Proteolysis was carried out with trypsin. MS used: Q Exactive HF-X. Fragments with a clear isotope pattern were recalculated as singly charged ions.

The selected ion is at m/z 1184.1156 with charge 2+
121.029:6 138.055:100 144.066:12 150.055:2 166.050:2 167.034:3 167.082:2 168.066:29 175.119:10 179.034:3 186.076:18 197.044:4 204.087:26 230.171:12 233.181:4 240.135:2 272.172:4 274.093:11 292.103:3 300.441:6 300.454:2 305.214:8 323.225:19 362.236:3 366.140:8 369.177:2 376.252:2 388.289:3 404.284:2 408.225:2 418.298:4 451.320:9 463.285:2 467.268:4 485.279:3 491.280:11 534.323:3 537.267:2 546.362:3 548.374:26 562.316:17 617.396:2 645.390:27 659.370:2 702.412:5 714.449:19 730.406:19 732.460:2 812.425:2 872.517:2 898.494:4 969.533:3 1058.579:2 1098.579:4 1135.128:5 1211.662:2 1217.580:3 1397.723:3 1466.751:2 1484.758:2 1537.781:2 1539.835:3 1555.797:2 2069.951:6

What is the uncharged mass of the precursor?
The neutral mass is 2366.217 Da, from (m/z − 1.00728) × 2.

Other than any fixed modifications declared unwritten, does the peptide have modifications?
Yep: a TMTpro tag on the N-terminus, phosphorylation on S16 and a TMTpro tag on K18.

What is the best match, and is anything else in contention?
(+304.21)-GEAPAPAAELGESAPS(+79.97)PK(+304.21)
Confidence in the match: fairly confident

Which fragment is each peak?
240.135 = int APA | 305.214 = tag ion | 362.236 = b1 | 369.177 = int EAPA | 408.225 = int PAPAA | 451.320 = y1 | 463.285 = a2 | 491.280 = b2 | 534.323 = a3 | 537.267 = int PAPAAE | 548.374 = y2 | 562.316 = b3 | 617.396 = y3-H3PO4 | 659.370 = b4 | 702.412 = a5 | 714.449 = y4-H3PO4 | 730.406 = b5 | 812.425 = y4 | 872.517 = y6-H3PO4 | 898.494 = b7 | 969.533 = b8 | 1058.579 = y8-H3PO4 | 1098.579 = b9 | 1135.128 = parent-H3PO4^2 | 1211.662 = b10 | 1397.723 = b12 | 1466.751 = b13-H2O | 1484.758 = b13 | 1537.781 = b14-H2O | 1539.835 = y13-H3PO4 | 1555.797 = b14

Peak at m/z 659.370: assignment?
What appears at m/z 659.370 is b4, namely the first 4 residues (GEAP), charge 1+.

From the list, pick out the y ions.
y1, y2 and y4.

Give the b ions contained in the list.
b1, b2, b3, b4, b5, b7, b8, b9, b10, b12, b13 and b14.

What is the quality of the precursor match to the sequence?
With a calculated m/z of 1184.1081, the error comes to +6.4 ppm.